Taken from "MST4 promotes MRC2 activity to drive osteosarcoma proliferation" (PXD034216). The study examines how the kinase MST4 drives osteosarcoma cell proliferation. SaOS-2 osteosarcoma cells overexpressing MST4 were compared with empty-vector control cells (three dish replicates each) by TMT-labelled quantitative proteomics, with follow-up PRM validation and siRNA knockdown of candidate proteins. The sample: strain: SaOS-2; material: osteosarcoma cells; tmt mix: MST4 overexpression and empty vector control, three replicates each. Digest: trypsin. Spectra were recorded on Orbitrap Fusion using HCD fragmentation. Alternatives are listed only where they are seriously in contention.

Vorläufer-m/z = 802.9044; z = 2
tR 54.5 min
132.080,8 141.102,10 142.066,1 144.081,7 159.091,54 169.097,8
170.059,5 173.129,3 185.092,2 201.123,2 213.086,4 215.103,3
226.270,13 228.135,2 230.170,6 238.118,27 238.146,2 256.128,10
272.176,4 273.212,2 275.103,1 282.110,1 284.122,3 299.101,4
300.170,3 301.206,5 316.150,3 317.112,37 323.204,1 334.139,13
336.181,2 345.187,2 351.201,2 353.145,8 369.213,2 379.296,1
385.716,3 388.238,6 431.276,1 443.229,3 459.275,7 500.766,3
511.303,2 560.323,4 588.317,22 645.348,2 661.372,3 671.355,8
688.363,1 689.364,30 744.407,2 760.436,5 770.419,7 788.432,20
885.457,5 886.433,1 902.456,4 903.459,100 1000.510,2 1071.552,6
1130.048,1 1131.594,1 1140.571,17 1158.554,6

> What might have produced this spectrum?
{"(tmt)-ASAETVDPASLWE": "99%"}

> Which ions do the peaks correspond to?
- 141.10: internal PA-CO
- 159.09: W immonium
- 169.10: internal PA
- 173.13: internal TV-CO
- 185.09: internal DP-CO
- 201.12: internal TV
- 213.09: internal DP
- 215.10: internal VD
- 230.17: cleaved tag
- 238.12: internal PAS-H2O
- 256.13: internal PAS
- 272.18: internal LW-CO
- 273.21: a1
- 284.12: internal DPA
- 300.17: internal LW
- 301.21: b1
- 316.15: internal TVD
- 334.14: y2
- 369.21: internal PASL
- 388.24: b2
- 431.28: a3
- 459.28: b3
- 560.32: a4
- 588.32: b4
- 661.37: a5
- 671.36: b5-H2O
- 689.36: b5
- 760.44: a6
- 770.42: b6-H2O
- 788.43: b6
- 885.46: b7-H2O
- 903.46: b7
- 1000.51: b8
- 1071.55: b9
- 1140.57: b10-H2O

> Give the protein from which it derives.
Fascin (FSCN1, Q16658), residues 480 to 492.